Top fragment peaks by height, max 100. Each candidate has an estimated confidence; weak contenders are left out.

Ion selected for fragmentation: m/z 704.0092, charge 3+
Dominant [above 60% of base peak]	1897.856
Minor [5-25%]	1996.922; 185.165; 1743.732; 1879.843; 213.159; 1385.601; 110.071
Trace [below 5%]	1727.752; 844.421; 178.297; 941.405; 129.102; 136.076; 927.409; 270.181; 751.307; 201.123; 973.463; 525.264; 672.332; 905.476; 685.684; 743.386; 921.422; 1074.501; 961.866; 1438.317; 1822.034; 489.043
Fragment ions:
m/z 129.10: y1-H2O+
m/z 136.08: imm Y
m/z 185.17: a2+
m/z 201.12: int. VT
m/z 213.16: b2+
m/z 270.18: b3+
m/z 525.26: y5+
m/z 672.33: y6+
m/z 844.42: y8+
m/z 905.48: b9+
m/z 973.46: y9+
m/z 1074.50: y10+
m/z 1727.75: y16+
m/z 1879.84: y18-H2O+
m/z 1897.86: y18+
m/z 1996.92: y19+
Peptide call: IVGLDQVTGMTETAFGSAYK, carrying a sodium ion in place of a proton (+21.982 Da) at an undetermined site
Assignment confidence: 90%
Organism: Homo sapiens; Neutral mass: 2109.006 Da

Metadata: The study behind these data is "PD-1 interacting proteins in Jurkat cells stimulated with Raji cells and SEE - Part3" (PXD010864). Source species: Homo sapiens. Jurkat-Raji cell pellets lysed in n-dodecyl-beta-maltoside buffer; PD-1-OST complexes purified on Strep-Tactin Sepharose and eluted with D-biotin; trypsin digestion; Orbitrap Fusion Lumos DDA with HCD for spectral library, quantification by SWATH-MS. Conditions of this sample: strain: Jurkat T cells with Raji B cells; material: cell lysate; extract: Strep-Tactin affinity purification of PD-1 complexes. The sample was digested using trypsin. Source instrument: Orbitrap Fusion Lumos. Charge deconvolution was applied to those fragments whose charge was readable.